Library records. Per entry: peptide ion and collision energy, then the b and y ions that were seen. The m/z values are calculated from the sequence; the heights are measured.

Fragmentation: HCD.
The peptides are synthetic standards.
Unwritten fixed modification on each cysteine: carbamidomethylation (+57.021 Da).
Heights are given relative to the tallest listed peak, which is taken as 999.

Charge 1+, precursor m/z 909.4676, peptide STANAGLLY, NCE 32
mz 189.087 intens 363 [b2]
mz 295.165 intens 908 [y2]
mz 374.167 intens 654 [b4]
mz 502.226 intens 763 [b6]
mz 615.310 intens 999 [b7]
mz 728.394 intens 236 [b8]

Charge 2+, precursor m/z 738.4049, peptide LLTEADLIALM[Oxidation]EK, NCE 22
mz 147.113 intens 40 [y1]
mz 227.175 intens 699 [b2]
mz 276.155 intens 120 [y2]
mz 328.223 intens 240 [b3]
mz 423.191 intens 440 [y3]
mz 457.266 intens 140 [b4]
mz 528.303 intens 180 [b5]
mz 536.275 intens 380 [y4]
mz 607.312 intens 999 [y5]
mz 625.321 intens 719 [y11 2+]
mz 643.330 intens 260 [b6]
mz 681.863 intens 100 [y12 2+]
mz 720.396 intens 679 [y6]
mz 756.414 intens 320 [b7]
mz 833.480 intens 240 [y7]
mz 869.498 intens 220 [b8]
mz 940.535 intens 160 [b9]
mz 948.507 intens 519 [y8]
mz 1019.544 intens 500 [y9]
mz 1053.619 intens 80 [b10]
mz 1148.587 intens 260 [y10]
mz 1200.654 intens 40 [b11]
mz 1249.634 intens 739 [y11]

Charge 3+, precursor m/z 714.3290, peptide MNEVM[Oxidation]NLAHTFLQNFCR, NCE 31
mz 175.119 intens 260 [y1]
mz 246.091 intens 809 [b2]
mz 335.150 intens 100 [y2]
mz 375.133 intens 519 [b3]
mz 474.202 intens 50 [b4]
mz 482.218 intens 130 [y3]
mz 528.734 intens 20 [b9 2+]
mz 596.261 intens 390 [y4]
mz 611.793 intens 230 [y9 2+]
mz 647.311 intens 150 [y10 2+]
mz 703.854 intens 90 [y11 2+]
mz 724.320 intens 470 [y5]
mz 760.875 intens 220 [y12 2+]
mz 834.393 intens 999 [y13 2+]
mz 837.404 intens 390 [y6]
mz 883.927 intens 559 [y14 2+]
mz 948.448 intens 450 [y15 2+]
mz 984.472 intens 460 [y7]
mz 1005.470 intens 370 [y16 2+]
mz 1085.520 intens 529 [y8]
mz 1222.579 intens 390 [y9]
mz 1293.616 intens 260 [y10]

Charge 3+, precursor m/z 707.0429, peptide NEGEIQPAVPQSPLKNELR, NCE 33
mz 175.119 intens 40 [y1]
mz 244.093 intens 460 [b2]
mz 288.203 intens 140 [y2]
mz 301.114 intens 140 [b3]
mz 430.157 intens 330 [b4]
mz 435.264 intens 30 [y7 2+]
mz 478.780 intens 30 [y8 2+]
mz 531.289 intens 40 [y4]
mz 542.809 intens 20 [y9 2+]
mz 543.241 intens 60 [b5]
mz 591.336 intens 959 [y10 2+]
mz 640.870 intens 120 [y11 2+]
mz 659.383 intens 40 [y5]
mz 671.299 intens 30 [b6]
mz 676.388 intens 30 [y12 2+]
mz 724.915 intens 749 [y13 2+]
mz 788.944 intens 40 [y14 2+]
mz 845.486 intens 30 [y15 2+]
mz 869.520 intens 220 [y7]
mz 910.007 intens 20 [y16 2+]
mz 938.518 intens 80 [y17 2+]
mz 956.552 intens 180 [y8]
mz 1084.611 intens 40 [y9]
mz 1181.664 intens 999 [y10]
mz 1280.732 intens 50 [y11]
mz 1351.769 intens 30 [y12]
mz 1448.822 intens 130 [y13]